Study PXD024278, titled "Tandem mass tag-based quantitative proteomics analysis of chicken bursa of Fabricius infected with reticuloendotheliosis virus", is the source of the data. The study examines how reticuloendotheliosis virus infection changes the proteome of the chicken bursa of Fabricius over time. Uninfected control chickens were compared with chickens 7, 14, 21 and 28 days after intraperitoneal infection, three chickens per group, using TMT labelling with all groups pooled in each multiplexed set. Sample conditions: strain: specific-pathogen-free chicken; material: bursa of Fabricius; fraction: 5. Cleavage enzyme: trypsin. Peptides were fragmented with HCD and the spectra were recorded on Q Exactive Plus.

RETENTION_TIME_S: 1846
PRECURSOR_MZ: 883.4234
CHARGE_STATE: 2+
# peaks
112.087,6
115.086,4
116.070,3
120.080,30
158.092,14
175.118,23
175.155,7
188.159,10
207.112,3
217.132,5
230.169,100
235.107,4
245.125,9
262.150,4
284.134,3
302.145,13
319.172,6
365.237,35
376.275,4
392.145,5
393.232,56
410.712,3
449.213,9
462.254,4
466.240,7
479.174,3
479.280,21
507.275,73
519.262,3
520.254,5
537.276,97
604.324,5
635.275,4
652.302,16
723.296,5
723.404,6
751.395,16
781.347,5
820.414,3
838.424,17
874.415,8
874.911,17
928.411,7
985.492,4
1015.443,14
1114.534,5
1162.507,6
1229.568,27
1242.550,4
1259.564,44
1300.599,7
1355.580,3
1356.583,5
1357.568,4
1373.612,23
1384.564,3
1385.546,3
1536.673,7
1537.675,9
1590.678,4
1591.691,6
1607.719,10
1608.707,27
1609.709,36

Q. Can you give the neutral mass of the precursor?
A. From (m/z − 1.00728) × 2 we get 1764.832 Da.

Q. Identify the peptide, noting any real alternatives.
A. [TMT6plex]-YNPFSFEDAFGSR (confidence 0.99)

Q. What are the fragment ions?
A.
mz,ion
112.087,immonium R-NH3
120.080,immonium F
158.092,y1-NH3
175.118,y1
207.112,int FS-CO
230.169,tag ion
235.107,int FS
245.125,y2-NH3
262.150,y2
302.145,y3-NH3
319.172,y3
365.237,a1
392.145,int FED
393.232,b1
449.213,y4-NH3
466.240,y4
479.174,int SFED
479.280,a2
507.275,b2
519.262,y5-H2O
520.254,y5-NH3
537.276,y5
604.324,b3
635.275,y6-NH3
652.302,y6
723.296,int PFSFED
723.404,a4
751.395,b4
781.347,y7
820.414,b5-H2O
838.424,b5
874.415,p-H2O²⁺
874.911,p-NH3²⁺
928.411,y8
985.492,b6
1015.443,y9
1114.534,b7
1162.507,y10
1229.568,b8
1242.550,y11-NH3
1259.564,y11
1300.599,b9
1356.583,y12-NH3
1373.612,y12